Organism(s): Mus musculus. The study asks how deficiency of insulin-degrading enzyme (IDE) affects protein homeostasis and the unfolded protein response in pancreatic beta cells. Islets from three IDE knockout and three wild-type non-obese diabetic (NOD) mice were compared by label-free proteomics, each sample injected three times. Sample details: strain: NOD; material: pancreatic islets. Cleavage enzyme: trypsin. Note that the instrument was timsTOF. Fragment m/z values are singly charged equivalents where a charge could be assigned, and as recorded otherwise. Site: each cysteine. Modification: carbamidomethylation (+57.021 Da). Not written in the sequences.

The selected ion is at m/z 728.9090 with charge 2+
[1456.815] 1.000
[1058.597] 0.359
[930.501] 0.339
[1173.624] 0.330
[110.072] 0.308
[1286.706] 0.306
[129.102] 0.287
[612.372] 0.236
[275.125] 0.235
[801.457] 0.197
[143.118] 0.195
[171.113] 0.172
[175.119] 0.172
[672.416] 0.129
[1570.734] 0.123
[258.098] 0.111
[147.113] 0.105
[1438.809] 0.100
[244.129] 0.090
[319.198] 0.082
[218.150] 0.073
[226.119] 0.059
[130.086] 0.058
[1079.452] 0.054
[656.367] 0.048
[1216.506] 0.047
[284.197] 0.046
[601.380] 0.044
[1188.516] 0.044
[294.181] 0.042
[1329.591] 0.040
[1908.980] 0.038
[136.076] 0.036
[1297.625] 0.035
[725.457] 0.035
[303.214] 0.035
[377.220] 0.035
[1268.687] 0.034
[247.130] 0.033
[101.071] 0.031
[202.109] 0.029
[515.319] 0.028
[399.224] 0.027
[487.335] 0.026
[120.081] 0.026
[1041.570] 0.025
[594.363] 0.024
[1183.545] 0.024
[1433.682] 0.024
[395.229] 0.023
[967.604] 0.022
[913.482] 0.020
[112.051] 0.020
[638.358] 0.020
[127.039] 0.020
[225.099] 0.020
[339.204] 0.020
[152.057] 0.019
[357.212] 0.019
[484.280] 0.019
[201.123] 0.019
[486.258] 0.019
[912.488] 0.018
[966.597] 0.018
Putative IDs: {"GILDKEEANAIKR": "firm, 99%"}
Formula: C62H109N19O21
Monoisotopic mass: 1455.8045 Da
Error: -0.8 ppm
Explained intensity: 59%
Cleavages seen: 10 of 12
Source protein: Secretogranin-3 (Scg3, P47867)
Residues the ladder does not order: G1-I2, A10-I11
Matched peaks: 143.12 (a2); 171.11 (b2); 175.12 (y1); 244.13 (internal DK); 284.20 (b3); 303.21 (y2); 357.21 (internal LDK); 399.22 (b4); 486.26 (internal LDKE); 487.34 (y4); 601.38 (y5); 638.36 (b6-H2O); 656.37 (b6); 672.42 (y6); 801.46 (y7); 912.49 (y8-H2O); 913.48 (y8-NH3); 930.50 (y8); 1041.57 (y9-NH3); 1058.60 (y9); 1173.62 (y10); 1268.69 (y11-H2O); 1286.71 (y11); 1456.82 (parent)